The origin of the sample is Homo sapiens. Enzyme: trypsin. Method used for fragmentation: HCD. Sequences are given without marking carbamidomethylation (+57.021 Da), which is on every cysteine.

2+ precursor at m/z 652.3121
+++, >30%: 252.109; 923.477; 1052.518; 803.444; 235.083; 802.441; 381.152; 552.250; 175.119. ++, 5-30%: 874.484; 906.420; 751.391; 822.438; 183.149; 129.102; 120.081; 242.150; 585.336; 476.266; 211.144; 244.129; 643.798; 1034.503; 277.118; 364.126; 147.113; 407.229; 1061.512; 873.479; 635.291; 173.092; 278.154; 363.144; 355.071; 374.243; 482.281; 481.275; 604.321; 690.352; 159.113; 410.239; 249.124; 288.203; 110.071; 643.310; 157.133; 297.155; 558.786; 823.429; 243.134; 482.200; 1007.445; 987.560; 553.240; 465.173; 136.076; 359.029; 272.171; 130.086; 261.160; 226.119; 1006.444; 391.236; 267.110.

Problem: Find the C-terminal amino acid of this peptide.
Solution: Arginine (R).

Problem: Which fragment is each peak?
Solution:
110.071  imm(H)
120.081  imm(F)
173.092  int(TA)
175.119  y_1
235.083  b_2-NH3
252.109  b_2
267.110  int(HE)
277.118  b_5²⁺
288.203  y_2
363.144  b_3-H2O
364.126  b_3-NH3
381.152  b_3
465.173  b_4-NH3
476.266  y_4
482.200  b_4
553.240  b_5
604.321  y_5
643.310  precursor-H2O²⁺
643.798  precursor-NH3²⁺
751.391  y_6
923.477  y_8
1034.503  y_9-H2O
1052.518  y_9

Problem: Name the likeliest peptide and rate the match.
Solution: NHETAFQGMLR - 0.99